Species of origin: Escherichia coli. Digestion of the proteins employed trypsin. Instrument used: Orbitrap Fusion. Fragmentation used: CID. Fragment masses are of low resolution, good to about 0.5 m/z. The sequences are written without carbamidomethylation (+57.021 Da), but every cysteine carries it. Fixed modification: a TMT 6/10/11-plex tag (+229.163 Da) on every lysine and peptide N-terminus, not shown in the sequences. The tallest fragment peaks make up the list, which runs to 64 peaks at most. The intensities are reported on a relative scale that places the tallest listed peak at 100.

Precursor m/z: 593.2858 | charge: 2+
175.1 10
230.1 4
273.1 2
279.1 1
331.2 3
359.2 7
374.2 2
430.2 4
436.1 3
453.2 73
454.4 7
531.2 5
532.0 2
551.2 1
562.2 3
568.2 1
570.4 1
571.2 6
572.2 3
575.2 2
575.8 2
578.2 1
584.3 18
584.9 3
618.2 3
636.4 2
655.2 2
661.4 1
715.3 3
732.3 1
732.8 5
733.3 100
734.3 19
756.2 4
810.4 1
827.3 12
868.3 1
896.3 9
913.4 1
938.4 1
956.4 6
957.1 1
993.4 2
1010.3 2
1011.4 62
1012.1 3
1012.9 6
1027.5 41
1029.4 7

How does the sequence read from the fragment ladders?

Precursor m/z 593.2858, charge 2+, neutral mass 1184.557 Da.

y series, read from the C-terminus, starting from water plus a proton (19.018):
y1 175.1: +156.1 = R
y3 453.2: +278.1 = possibly D + Y, or F + M, or M + M(+15.99) (order not shown)
y5 655.2: +202.0 = possibly A + M, or D + S, or T + T (order not shown)
y6 756.2: +101.0 = T
y7 827.3: +71.1 = A
MH+ - last y ion: 358.3 = E with the terminal +229.16

b series, reading in from the N-terminus, initial value a proton (1.007):
b1 359.2: +358.2 = E with the terminal +229.16
b2 430.2: +71.0 = A
b3 531.2: +101.0 = T
b4 618.2: +87.0 = S
b5 733.3: +115.1 = D
b6 896.3: +163.0 = Y
b7 1011.4: +115.1 = D
End of the b ladder to MH+ - H2O: 156.2 = R

matched_peptide = EATSDYDR; calculated_mass = 1184.551 Da.

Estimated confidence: confident, 99%
Annotated peaks:
m/z 175.1: y1
m/z 453.2: y3
m/z 655.2: y5
m/z 756.2: y6
m/z 827.3: y7
m/z 359.2: b1
m/z 430.2: b2
m/z 531.2: b3
m/z 618.2: b4
m/z 733.3: b5
m/z 896.3: b6
m/z 1011.4: b7
m/z 273.1: y2-17
m/z 436.1: y3-17
m/z 715.3: b5-18
m/z 993.4: b7-18
m/z 331.2: a1
m/z 584.3: precursor-18^2
m/z 454.4: y3 13C
m/z 532.0: b3 13C
m/z 734.3: b5 13C